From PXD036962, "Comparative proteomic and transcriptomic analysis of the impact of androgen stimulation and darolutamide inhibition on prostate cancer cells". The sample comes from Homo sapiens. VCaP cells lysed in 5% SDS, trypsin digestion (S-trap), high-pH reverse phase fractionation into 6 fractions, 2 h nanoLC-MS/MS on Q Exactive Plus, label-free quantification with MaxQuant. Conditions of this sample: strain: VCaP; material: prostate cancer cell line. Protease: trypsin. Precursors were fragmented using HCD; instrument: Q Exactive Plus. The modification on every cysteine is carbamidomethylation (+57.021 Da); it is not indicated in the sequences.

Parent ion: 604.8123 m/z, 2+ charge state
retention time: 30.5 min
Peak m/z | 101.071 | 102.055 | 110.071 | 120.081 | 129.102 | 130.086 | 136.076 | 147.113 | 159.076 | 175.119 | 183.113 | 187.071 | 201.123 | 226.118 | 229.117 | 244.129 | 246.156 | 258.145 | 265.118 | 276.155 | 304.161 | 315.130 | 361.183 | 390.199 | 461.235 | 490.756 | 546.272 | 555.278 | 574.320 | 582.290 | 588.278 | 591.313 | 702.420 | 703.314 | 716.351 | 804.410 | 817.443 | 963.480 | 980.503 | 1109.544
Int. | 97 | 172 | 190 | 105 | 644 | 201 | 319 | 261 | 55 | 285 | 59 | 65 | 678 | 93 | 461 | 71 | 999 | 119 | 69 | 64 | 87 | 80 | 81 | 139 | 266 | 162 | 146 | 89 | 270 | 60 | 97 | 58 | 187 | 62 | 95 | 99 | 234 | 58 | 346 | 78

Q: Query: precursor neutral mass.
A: First m/z − 1.00728, then × 2: 1207.610 Da.

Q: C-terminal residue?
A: That is lysine (K).

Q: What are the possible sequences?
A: VEYDKLANEK, probability 99%

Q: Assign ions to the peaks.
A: 147.113: y1 | 276.155: y2 | 390.199: y3 | 461.235: y4 | 574.320: y5 | 702.420: y6 | 817.443: y7 | 980.503: y8 | 490.756: y8++ | 1109.544: y9 | 555.278: y9++ | 229.117: b2 | 129.102: y1-H2O | 130.086: y1-NH3 | 258.145: y2-H2O | 963.480: y8-NH3 | 546.272: y9-H2O++ | 201.123: a2 | 244.129: internal DK | 315.130: internal ANE | 102.055: Imm-E | 136.076: Imm-Y